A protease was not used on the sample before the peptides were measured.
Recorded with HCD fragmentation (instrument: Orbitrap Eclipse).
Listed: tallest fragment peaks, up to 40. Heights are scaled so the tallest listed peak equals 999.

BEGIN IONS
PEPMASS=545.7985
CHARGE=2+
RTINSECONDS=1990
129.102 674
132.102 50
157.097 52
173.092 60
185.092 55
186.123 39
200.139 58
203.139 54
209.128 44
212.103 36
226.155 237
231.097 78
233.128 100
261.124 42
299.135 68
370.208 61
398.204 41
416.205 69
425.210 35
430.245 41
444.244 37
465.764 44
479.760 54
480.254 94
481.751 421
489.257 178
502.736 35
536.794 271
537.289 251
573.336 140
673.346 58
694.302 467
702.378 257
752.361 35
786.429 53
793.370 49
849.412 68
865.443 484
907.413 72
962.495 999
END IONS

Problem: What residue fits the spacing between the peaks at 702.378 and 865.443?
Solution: Between the peaks lies a gap of 163.065, matching tyrosine (Y), for which the residue mass is 163.063.

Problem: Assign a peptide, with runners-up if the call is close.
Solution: KPYEGRVEI
Assignment confidence: high

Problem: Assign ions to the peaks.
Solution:
- 132.102: y1
- 573.336: y5
- 702.378: y6
- 865.443: y7
- 962.495: y8
- 481.751: y8²⁺
- 226.155: b2
- 480.254: b8²⁺
- 209.128: b2-NH3
- 536.794: parent-H2O²⁺
- 537.289: parent-NH3²⁺
- 233.128: PY-CO internal
- 261.124: PY internal

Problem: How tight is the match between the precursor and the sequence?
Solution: We calculate m/z 545.7982, so the error is +0.5 ppm.